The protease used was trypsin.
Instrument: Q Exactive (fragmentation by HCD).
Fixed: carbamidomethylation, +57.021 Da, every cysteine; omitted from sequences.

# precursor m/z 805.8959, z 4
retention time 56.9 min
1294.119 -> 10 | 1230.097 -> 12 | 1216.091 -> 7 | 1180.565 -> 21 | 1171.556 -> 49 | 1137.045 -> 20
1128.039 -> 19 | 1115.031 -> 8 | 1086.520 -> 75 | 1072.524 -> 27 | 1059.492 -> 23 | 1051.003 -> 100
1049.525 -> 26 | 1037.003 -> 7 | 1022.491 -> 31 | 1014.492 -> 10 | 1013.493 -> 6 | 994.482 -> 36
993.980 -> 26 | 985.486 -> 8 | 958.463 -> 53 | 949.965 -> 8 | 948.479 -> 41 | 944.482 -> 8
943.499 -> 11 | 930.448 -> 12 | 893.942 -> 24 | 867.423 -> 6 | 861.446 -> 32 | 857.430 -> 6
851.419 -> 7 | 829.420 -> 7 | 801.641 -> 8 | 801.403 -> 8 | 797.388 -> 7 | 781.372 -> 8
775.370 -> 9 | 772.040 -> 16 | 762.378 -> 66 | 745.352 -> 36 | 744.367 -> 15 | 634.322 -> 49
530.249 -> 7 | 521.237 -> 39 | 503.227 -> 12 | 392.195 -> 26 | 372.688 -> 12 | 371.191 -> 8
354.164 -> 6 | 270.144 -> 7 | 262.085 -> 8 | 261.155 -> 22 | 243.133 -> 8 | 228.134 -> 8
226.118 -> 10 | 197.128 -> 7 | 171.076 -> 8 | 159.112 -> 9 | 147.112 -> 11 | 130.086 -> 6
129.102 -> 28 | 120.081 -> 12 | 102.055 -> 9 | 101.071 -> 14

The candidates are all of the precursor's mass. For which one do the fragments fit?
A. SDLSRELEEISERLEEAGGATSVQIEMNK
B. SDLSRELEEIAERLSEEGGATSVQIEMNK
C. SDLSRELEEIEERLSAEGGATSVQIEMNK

A
The number of matched b and y ions is 24 for A, 21 for B and 22 for C.

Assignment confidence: 0.99
Annotation: imm Q = 101.071, imm E = 102.055, y1-H2O = 129.102, y1-NH3 = 130.086, y1 = 147.112, internal-VQ = 228.134, internal-EL = 243.133, y2 = 261.155, internal-QIE = 371.191, y6-H2O²⁺ = 372.688, y3 = 392.195, y4-H2O = 503.227, y4 = 521.237, b9²⁺ = 530.249, y5 = 634.322, y6-H2O = 744.367, y6-NH3 = 745.352, y6 = 762.378, b7 = 801.403, precursor-NH3⁴⁺ = 801.641, b14²⁺ = 829.420, y7 = 861.446, b15²⁺ = 893.942, b8 = 930.448, y8 = 948.479, b16²⁺ = 958.463, b17²⁺ = 993.980, b17²⁺ M+1 = 994.482, b18-H2O²⁺ = 1013.493, b18²⁺ = 1022.491, y9 = 1049.525, b19²⁺ = 1051.003, b9 = 1059.492, y20-H2O²⁺ = 1072.524, b20²⁺ = 1086.520, b21-H2O²⁺ = 1128.039, b21²⁺ = 1137.045, b22-H2O²⁺ = 1171.556, b22²⁺ = 1180.565, b23²⁺ = 1230.097, b24²⁺ = 1294.119